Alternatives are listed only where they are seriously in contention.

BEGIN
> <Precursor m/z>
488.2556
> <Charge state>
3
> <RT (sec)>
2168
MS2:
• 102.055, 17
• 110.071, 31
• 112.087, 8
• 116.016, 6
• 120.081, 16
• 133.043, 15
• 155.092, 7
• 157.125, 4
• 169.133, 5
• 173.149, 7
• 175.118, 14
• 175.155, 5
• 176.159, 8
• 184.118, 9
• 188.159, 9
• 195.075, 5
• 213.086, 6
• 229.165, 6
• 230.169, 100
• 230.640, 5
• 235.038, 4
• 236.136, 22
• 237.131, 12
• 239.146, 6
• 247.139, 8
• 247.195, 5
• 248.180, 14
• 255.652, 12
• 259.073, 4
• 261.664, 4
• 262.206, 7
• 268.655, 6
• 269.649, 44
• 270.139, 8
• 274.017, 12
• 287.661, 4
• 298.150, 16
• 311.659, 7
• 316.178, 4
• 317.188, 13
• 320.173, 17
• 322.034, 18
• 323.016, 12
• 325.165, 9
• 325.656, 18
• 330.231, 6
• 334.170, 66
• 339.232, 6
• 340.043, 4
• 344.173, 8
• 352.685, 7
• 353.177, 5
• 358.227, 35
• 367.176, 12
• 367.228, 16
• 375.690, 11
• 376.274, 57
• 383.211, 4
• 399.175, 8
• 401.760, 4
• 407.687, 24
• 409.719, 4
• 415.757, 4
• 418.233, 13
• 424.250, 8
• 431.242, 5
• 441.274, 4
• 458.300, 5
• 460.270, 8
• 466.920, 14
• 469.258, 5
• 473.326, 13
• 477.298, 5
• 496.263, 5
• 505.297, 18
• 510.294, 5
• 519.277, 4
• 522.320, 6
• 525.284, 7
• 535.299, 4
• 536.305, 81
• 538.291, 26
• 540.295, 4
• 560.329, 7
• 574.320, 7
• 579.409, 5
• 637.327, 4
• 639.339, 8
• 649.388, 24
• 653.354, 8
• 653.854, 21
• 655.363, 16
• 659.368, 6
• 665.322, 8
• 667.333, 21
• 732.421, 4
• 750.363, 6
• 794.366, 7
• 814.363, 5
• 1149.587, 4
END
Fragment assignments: y1 376.274 | y2 536.305 | y2++ 268.655 | y3 649.388 | b1 367.228 | b1++ 184.118 | b2 424.250 | b3 538.291 | b3++ 269.649 | b4 667.333 | b4++ 334.170 | b5 814.363 | b5++ 407.687 | y2-NH3 519.277 | y4-CH4SO 732.421 | b4-H2O++ 325.165 | b4-NH3++ 325.656 | b5-NH3++ 399.175 | a1 339.232 | a3 510.294 | a4 639.339 | precursor-CH4SO+++ 466.920 | E immonium 102.055 | H immonium 110.071 | C(cam) immonium 133.043 | tag ion 230.169
Top hit: (tmt)-HGNEM(ox)LC(cam)K(tmt), 0.99
Monoisotopic mass: 1461.7474 Da
Intensity explained: 50%
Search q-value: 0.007
Termini: one end was not made by the enzyme
Order taken from the database: none

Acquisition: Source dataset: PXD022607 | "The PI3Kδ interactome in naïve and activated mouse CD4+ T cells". organism=Mus musculus. The sample: material: CD4+ T cell blasts; extract: streptavidin affinity purification; mixed: p110δ-AviTag vs control pull-down, unstimulated vs TCR-stimulated. Digestion of the proteins employed trypsin. The peptide ions were fragmented by HCD; the mass spectrometer was Q Exactive Plus.